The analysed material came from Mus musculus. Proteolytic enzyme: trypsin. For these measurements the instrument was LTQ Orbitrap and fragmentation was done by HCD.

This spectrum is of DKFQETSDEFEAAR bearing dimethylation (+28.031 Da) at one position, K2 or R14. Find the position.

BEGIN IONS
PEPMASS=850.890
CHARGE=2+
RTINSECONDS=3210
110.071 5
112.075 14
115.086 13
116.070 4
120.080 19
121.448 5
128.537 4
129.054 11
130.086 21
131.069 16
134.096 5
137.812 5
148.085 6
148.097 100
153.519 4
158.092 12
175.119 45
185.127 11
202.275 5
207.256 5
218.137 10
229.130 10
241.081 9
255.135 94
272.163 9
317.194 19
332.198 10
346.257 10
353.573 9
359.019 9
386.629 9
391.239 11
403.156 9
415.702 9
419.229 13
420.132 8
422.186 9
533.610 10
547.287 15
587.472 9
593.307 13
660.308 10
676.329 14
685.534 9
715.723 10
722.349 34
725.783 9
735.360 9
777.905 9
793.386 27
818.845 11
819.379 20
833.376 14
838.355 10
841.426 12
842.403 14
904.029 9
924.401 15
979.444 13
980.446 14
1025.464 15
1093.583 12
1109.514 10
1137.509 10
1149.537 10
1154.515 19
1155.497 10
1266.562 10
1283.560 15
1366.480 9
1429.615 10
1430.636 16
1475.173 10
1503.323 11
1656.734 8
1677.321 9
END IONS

K2 carries the modification: DK[Dimethyl]FQETSDEFEAAR. Judged by y1 at 175.119, y3 at 317.194 and y6 at 722.349, the fit is to K2 and not to R14.

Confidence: probable, 90%
Fragment matches: b2-NH3 = 255.135, y1 = 175.119, y6 = 722.349, y13++ = 793.386, y7-H2O = 819.379, imm(F) = 120.080, y3 = 317.194, y10 = 1154.515, y8 = 924.401, b4 = 547.287, y9 = 1025.464, b5 = 676.329, b8 13C = 980.446, b8 = 979.444, y5 = 593.307, b3 = 419.229, y1-NH3 = 158.092, a3 = 391.239, y2-NH3 = 229.130, y12 = 1429.615, b2 = 272.163